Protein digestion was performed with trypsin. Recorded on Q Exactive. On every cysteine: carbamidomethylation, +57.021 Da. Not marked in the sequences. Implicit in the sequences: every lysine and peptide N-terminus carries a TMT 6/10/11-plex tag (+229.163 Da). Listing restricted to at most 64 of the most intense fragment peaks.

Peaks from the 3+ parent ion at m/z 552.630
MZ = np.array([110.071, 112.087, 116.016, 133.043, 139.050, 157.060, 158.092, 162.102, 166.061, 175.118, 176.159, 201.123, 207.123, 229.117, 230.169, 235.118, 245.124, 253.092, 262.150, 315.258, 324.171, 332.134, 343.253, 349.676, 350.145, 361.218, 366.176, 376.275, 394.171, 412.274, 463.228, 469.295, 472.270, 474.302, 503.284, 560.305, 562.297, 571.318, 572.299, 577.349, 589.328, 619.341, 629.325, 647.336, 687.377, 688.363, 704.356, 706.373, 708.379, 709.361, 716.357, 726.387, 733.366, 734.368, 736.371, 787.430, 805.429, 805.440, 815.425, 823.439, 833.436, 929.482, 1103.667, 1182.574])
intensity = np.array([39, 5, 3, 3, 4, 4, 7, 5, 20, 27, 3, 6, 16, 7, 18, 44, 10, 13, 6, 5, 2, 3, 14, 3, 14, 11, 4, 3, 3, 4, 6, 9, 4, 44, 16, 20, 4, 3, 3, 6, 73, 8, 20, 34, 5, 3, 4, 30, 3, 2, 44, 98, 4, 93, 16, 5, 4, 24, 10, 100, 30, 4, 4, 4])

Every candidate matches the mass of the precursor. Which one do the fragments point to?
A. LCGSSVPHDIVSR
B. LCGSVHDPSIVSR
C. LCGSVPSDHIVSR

A: LCGSSVPHDIVSR.

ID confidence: 0.99
Fragment ions: imm H = 110.071, imm R-NH3 = 112.087, imm C(cam) = 133.043, y1-NH3 = 158.092, y1 = 175.118, int(DI-CO) = 201.123, int(PH-CO) = 207.123, int(DI) = 229.117, cleaved tag = 230.169, int(PH) = 235.118, y2-NH3 = 245.124, int(HD) = 253.092, y2 = 262.150, a1 = 315.258, b1 = 343.253, int(PHD) = 350.145, y3 = 361.218, int(HDI) = 366.176, int(PHDI) = 463.228, y4 = 474.302, b2 = 503.284, b3 = 560.305, int(PHDIV) = 562.297, y5-H2O = 571.318, y5-NH3 = 572.299, y5 = 589.328, a4 = 619.341, b4-H2O = 629.325, b4 = 647.336, a5 = 706.373, y6-H2O = 708.379, y6-NH3 = 709.361, b5-H2O = 716.357, y6 = 726.387, b5 = 734.368, y7-H2O = 805.429, a6 = 805.440, b6-H2O = 815.425, y7 = 823.439, b6 = 833.436, b9 = 1182.574